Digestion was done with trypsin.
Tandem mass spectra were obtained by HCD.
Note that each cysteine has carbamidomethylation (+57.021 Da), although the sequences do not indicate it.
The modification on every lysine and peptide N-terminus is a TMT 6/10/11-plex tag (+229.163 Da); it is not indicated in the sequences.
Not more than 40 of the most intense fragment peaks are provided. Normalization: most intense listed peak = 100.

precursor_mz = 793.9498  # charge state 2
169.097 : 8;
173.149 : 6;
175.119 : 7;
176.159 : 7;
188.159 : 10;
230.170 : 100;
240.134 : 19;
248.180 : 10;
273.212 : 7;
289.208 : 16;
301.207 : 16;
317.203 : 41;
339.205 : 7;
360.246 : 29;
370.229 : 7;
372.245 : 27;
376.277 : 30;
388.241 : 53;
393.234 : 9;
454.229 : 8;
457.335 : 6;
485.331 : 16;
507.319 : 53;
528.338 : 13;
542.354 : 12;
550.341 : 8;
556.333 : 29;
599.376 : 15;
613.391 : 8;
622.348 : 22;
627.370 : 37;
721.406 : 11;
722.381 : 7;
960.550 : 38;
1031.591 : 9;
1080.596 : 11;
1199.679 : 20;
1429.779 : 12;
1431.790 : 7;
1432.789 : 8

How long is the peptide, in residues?
12 amino acid residues.

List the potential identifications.
SAPAAPAAVDMK
ID confidence: 0.99
Lower-ranked matches: none found

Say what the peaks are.
169.097 [internal AP] | 230.170 [cleaved tag] | 240.134 [internal APA] | 289.208 [a_1] | 317.203 [b_1] | 339.205 [internal PAAV] | 360.246 [a_2] | 370.229 [b_2-H2O] | 376.277 [y_1] | 388.241 [b_2] | 454.229 [internal PAAVD] | 507.319 [y_2] | 528.338 [a_4] | 556.333 [b_4] | 599.376 [a_5] | 622.348 [y_3] | 627.370 [b_5] | 721.406 [y_4] | 960.550 [y_7] | 1031.591 [y_8] | 1080.596 [b_10] | 1199.679 [y_10]

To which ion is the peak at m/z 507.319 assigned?
The ion observed at m/z 507.319 is y_2. It represents the last 2 residues (MK), charge 1+.

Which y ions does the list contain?
y1, y2, y3, y4, y7, y8 and y10.

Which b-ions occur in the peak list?
b1, b2, b4, b5 and b10.

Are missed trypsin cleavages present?
Missed cleavages: none.